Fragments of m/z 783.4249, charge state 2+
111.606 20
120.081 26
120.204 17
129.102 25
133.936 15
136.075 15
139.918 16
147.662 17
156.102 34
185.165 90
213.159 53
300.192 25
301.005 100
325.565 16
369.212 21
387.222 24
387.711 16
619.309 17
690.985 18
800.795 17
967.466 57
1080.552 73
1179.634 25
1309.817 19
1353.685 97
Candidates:
  IVSSVLNDDK[Lactyl]LYK [40%]
Measured neutral mass: 1564.835 Da
Ion assignments:
129.102  y1-H2O
136.075  immonium Y
185.165  a2
213.159  b2
300.192  b3
369.212  b4-H2O
387.222  b4
967.466  y7
1080.552  y8
1353.685  y11

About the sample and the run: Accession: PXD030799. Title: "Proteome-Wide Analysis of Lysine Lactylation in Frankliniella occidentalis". Organism: Frankliniella sp. BIOUG14947-G11. Survey of lysine lactylation across the proteome of the western flower thrips, a vector of plant viruses. Whole thrips proteins were digested and lactylated peptides were enriched with an anti-lactyllysine antibody; there are no experimental groups. Recorded for this sample: material: whole insect; extract: anti-lactyllysine immunoaffinity enrichment. For digestion, trypsin was used. Which instrument and fragmentation? Q Exactive HF and HCD.